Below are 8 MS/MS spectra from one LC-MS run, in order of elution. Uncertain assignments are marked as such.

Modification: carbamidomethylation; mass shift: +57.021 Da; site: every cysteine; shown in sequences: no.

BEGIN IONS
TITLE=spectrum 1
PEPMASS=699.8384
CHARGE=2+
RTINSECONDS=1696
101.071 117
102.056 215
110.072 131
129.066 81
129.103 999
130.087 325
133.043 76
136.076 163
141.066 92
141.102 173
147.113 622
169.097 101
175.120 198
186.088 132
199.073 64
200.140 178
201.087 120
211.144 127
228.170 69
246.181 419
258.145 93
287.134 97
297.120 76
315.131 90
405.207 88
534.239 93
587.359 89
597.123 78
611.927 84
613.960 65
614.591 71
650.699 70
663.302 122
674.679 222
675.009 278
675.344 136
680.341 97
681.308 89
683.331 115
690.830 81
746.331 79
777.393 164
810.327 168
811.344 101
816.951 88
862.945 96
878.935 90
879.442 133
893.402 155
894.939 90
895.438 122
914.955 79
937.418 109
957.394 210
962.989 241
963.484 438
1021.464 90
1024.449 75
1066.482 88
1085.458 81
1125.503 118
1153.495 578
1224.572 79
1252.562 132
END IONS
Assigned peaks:
ion	m/z
imm(E)	102.06
y1-H2O	129.10
y1-NH3	130.09
imm(C(cam))	133.04
imm(Y)	136.08
b2-H2O	141.07
y1	147.11
y2-H2O	228.17
y2	246.18
prec-H2O(2+)	690.83
b7	777.39
b8	937.42
b9	1024.45
a10	1125.50
b10	1153.50
a11	1224.57
b11	1252.56
Peptide matches:
- SALRDAYCSEVK: very likely
Precursor mass error: +1.0 ppm
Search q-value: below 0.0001
Neutral mass: 1397.662 Da
Stretches of unproven order: S1-Y7
Apparently also in the isolation window: GGAEQFM[Oxidation]EETER (2+, m/z 700.29): y1 175.12, b3 186.09, b4 315.13, y3 405.21, y6 810.33, y7 957.39, y8 1085.46

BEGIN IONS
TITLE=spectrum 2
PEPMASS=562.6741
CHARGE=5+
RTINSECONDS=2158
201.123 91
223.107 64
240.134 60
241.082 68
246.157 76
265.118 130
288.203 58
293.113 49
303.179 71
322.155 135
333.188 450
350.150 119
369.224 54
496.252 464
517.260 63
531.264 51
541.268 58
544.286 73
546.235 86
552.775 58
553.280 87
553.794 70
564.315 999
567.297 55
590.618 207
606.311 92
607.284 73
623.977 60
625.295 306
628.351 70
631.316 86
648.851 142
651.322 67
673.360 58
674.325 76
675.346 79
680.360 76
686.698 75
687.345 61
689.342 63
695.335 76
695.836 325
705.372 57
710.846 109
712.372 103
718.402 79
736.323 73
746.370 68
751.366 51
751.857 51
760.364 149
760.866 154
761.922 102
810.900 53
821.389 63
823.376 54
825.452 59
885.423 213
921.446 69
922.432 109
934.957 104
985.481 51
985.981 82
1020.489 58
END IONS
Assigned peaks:
ion	m/z
y2	246.16
a2	322.16
y3	333.19
b2	350.15
y4	496.25
b15(3+)	590.62
y5-H2O	607.28
y5	625.30
y18(3+)	689.34
y12(2+)	712.37
y6-NH3	736.32
b14(2+)	821.39
b15(2+)	885.42
b16(2+)	934.96
b17(2+)	985.48
b17(2+)+i	985.98
b18-NH3(2+)	1020.49
Peptide matches:
- YWAAHDKEEAANRVQVTSQEYSAR: very likely
Precursor mass error: +4.5 ppm
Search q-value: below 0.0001
Neutral mass: 2808.334 Da
Stretches of unproven order: Y1-W2, A3-D6, K7-N12, R13-V14, S18-Q19, A23-R24

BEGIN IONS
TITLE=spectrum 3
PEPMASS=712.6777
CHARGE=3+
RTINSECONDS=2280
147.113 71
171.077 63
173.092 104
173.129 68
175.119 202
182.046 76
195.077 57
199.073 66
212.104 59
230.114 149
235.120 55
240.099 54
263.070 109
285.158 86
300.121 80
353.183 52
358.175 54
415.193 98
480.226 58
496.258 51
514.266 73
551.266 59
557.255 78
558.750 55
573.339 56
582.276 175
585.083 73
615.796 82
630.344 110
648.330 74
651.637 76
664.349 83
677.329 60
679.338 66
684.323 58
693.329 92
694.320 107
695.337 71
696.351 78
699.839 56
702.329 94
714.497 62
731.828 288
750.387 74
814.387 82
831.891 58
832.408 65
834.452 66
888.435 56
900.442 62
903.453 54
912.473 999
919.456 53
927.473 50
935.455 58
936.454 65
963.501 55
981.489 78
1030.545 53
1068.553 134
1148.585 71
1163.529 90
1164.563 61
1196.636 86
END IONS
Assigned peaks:
ion	m/z
y1	147.11
b2	173.09
y6	573.34
y12(2+)	582.28
y15(2+)	731.83
y17(2+)	831.89
y18(2+)	888.44
y10	919.46
y12	1163.53
Peptide matches:
- TATSLSLPSDPM[Oxidation]GDSSPGSGKK: very likely
Precursor mass error: +2.8 ppm
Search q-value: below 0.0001
Neutral mass: 2135.011 Da
Stretches of unproven order: T1-A2, T3-S4, S6-L7, P8-D10, P11-M12, G13-S16, P17-K21
Apparently also in the isolation window: TQQGVPGQPMNLR (2+, m/z 713.37): y1 175.12, b2 230.11, b3 358.18, b4 415.19, b5 514.27, y5 630.34, y8 912.47, y11 1196.64

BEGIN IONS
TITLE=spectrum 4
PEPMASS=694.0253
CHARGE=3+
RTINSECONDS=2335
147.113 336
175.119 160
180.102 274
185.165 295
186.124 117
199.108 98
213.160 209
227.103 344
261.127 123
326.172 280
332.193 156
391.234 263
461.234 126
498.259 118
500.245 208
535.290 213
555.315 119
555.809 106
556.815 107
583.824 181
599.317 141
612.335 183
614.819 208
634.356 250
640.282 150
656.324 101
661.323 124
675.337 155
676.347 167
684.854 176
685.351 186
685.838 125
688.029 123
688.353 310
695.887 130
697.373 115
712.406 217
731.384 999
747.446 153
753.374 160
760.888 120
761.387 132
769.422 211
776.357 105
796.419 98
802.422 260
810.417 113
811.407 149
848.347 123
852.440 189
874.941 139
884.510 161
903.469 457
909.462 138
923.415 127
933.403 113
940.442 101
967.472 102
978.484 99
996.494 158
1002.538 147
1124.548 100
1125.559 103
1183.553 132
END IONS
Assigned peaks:
ion	m/z
y1	147.11
y3	332.19
y4	461.23
b4	500.25
b5	599.32
y11(2+)	656.32
prec-H2O(3+)	688.03
prec-NH3(3+)	688.35
y6	697.37
b6	712.41
b13(2+)	760.89
b13(2+)+i	761.39
b7	769.42
b14(2+)	810.42
y7	811.41
b15(2+)	874.94
y8-NH3	923.42
y8	940.44
b17(2+)	967.47
y10	1183.55
Peptide matches:
- RVEDVLGKGWENHVEGQK: near certain
Precursor mass error: +2.1 ppm
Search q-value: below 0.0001
Neutral mass: 2079.054 Da
Stretches of unproven order: R1-D4, G9-W10, G16-Q17
Apparently also in the isolation window: YGGPQHIVGSPFK (2+, m/z 693.86): y3 391.23, y5 535.29, y6 634.36, b6 640.28, y7 747.45, b7 753.37, b8 852.44, b9 909.46, b10 996.49

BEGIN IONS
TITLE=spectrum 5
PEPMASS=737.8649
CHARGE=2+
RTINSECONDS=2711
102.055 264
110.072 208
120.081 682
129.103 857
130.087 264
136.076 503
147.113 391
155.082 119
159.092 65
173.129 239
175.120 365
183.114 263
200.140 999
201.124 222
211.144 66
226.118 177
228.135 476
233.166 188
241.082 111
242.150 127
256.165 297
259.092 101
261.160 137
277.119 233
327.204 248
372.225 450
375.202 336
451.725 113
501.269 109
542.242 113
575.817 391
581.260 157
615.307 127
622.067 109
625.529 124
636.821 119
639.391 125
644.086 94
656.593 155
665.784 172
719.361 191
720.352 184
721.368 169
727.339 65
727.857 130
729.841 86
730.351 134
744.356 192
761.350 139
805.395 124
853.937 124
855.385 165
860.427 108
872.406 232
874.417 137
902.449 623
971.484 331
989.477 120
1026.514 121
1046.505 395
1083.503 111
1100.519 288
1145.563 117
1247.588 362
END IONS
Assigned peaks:
ion	m/z
imm(E)	102.06
imm(F)	120.08
y1-H2O	129.10
y1-NH3	130.09
y1	147.11
a2	200.14
b2	228.14
y3	372.23
b3	375.20
y4	501.27
y9-NH3(2+)	542.24
y5	615.31
y6-NH3	727.34
y6	744.36
y7-NH3	855.39
b7	860.43
y7	872.41
y8	971.48
y9-NH3	1083.50
y9	1100.52
y10	1247.59
Peptide matches:
- NLFEVQENEPQK: near certain
Precursor mass error: +3.6 ppm
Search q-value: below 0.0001
Neutral mass: 1473.715 Da
Stretches of unproven order: N1-L2, P10-Q11

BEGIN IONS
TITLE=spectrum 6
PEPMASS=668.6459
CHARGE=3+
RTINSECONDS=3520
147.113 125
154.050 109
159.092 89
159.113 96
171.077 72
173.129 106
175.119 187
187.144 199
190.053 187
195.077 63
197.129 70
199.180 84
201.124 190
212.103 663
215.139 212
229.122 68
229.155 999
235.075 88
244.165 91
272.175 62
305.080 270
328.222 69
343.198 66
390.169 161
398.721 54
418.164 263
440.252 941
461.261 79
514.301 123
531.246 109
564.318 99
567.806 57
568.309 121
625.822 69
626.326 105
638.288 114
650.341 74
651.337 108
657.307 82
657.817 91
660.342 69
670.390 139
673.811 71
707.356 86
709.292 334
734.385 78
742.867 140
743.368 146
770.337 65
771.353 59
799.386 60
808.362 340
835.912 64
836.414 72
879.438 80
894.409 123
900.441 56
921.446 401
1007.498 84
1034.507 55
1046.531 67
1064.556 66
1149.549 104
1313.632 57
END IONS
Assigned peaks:
ion	m/z
y1	147.11
b2-CH4SO	171.08
b2	235.08
y13(2+)	799.39
y7	879.44
Peptide matches:
- SM[Oxidation]ATIM[Oxidation]TDEIFHDVAYK: toss-up
Neutral mass: 2002.916 Da

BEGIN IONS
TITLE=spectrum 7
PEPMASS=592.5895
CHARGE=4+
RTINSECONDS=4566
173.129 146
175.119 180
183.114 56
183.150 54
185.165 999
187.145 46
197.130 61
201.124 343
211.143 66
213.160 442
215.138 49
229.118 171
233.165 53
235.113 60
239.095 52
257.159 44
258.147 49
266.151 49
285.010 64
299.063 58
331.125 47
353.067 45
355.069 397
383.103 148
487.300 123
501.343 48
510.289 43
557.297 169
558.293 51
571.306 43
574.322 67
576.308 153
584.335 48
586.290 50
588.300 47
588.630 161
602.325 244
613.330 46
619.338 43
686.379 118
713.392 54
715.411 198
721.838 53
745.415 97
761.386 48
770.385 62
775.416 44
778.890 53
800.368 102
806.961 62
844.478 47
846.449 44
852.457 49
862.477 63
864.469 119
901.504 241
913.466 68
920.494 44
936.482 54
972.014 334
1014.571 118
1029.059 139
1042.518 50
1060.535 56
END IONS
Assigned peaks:
ion	m/z
a2	185.17
b2	213.16
y2-H2O	257.16
y2-NH3	258.15
internal SQD	331.13
y4	501.34
y16(3+)	619.34
y6	745.42
y14(2+)	806.96
y7	844.48
y15(2+)	864.47
y8	901.50
y17(2+)	972.01
y9	1014.57
Peptide matches:
- VLVLSQDYGKHLLGVEDLLQK: near certain
Precursor mass error: +3.4 ppm
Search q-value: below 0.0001
Neutral mass: 2366.329 Da
Stretches of unproven order: V1-L2, V3-L4, Y8-L12, E16-D17, L18-K21

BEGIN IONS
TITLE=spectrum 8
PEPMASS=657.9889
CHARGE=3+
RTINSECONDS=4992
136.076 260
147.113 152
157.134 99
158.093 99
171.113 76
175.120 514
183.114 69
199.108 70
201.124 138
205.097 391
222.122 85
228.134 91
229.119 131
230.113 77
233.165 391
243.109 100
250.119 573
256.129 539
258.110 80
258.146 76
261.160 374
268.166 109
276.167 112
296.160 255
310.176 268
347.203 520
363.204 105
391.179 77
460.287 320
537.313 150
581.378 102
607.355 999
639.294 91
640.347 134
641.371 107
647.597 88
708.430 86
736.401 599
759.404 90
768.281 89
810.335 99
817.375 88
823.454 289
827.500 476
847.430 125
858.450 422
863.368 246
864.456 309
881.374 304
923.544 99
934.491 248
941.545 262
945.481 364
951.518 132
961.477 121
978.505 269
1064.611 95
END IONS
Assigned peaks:
ion	m/z
y1-NH3	158.09
y1	175.12
a2	201.12
b2	229.12
y2	276.17
y3	347.20
y4	460.29
y5	607.36
y6	736.40
b7	810.34
b8-CH4SO	817.38
y7-NH3	847.43
b8-H2O	863.37
y7	864.46
b8	881.37
y8-NH3	961.48
y8	978.51
Peptide matches:
- LDFSM[Oxidation]AEALNQEFLATR: near certain
Precursor mass error: +2.1 ppm
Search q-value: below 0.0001
Neutral mass: 1970.945 Da
Stretches of unproven order: L1-D2, F3-E7

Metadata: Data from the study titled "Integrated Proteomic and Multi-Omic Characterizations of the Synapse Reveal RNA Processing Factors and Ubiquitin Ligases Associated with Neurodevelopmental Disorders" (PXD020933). Species in the dataset: Homo sapiens and Mus musculus. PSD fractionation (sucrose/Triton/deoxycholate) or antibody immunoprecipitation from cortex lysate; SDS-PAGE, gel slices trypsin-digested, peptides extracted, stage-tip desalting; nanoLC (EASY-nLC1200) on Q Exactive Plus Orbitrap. Proteolysis: trypsin. Fragment ions were generated by HCD.